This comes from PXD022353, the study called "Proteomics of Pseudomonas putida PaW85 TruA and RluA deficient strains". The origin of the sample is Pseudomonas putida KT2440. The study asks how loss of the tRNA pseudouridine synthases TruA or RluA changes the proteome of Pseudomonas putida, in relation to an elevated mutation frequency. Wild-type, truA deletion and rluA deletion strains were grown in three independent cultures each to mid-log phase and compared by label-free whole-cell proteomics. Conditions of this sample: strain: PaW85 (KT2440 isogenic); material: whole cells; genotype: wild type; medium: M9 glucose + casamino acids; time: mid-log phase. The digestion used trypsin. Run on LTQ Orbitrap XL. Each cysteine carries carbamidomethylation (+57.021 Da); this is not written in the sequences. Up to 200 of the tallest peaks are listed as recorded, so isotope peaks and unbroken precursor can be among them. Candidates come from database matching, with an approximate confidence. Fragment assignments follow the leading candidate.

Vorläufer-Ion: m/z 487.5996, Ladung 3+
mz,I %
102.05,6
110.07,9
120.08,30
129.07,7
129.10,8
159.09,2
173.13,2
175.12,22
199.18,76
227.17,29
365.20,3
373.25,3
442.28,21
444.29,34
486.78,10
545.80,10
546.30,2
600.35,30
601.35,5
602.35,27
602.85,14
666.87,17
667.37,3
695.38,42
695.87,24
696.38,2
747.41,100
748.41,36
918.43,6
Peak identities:
m/z 102.05: E immonium
m/z 120.08: F immonium
m/z 129.07: b2
m/z 175.12: y1
m/z 373.25: y3
m/z 444.29: y4
m/z 545.80: y9 2+
m/z 546.30: y9 2+ iso1
m/z 602.35: y10 2+
m/z 602.85: y10 2+ iso1
m/z 666.87: y11 2+
m/z 667.37: y11 2+ iso1
m/z 695.38: y12 2+
m/z 695.87: y12 2+ iso1
m/z 696.38: y12 2+ iso2
m/z 918.43: b8
Best match: AGELERDFVAVVR
Reliability: 0.99
Modifications: none
Chemical formula: C64H105N19O20
Monoisotopic mass: 1459.7783 Da
Matched intensity: 43%
Cleavages seen: 8 of 12
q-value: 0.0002
Taxon: Pseudomonas putida